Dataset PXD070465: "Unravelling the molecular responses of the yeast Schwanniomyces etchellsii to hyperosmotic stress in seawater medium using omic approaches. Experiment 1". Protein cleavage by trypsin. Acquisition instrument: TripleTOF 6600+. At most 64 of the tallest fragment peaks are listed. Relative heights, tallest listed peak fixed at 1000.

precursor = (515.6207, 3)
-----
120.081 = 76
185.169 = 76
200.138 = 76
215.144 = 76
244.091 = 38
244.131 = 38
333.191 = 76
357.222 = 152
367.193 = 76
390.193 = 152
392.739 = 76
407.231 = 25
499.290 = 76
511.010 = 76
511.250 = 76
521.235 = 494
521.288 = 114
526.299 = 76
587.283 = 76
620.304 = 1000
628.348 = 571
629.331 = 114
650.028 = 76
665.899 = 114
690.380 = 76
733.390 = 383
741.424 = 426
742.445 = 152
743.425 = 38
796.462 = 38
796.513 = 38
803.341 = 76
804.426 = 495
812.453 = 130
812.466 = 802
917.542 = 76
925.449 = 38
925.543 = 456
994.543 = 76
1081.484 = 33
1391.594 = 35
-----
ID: TRLQELAIVMNEK, probability 0.99
Modifications: none; Theoretical neutral mass: 1543.8392 Da; Mass error: +0.7 ppm; Explained intensity: 69%; Bond coverage: 7 of 12; Order not fixed by the main ion series: T1-Q4, N11-K13
Marked peaks: y_3 at 390.193 | y_4 at 521.235 | y_5 at 620.304 | y_6 at 733.390 | y_6^2+ at 367.193 | y_7 at 804.426 | b_4 at 499.290 | b_5 at 628.348 | b_6 at 741.424 | b_7 at 812.466 | b_8 at 925.543 | int NE at 244.091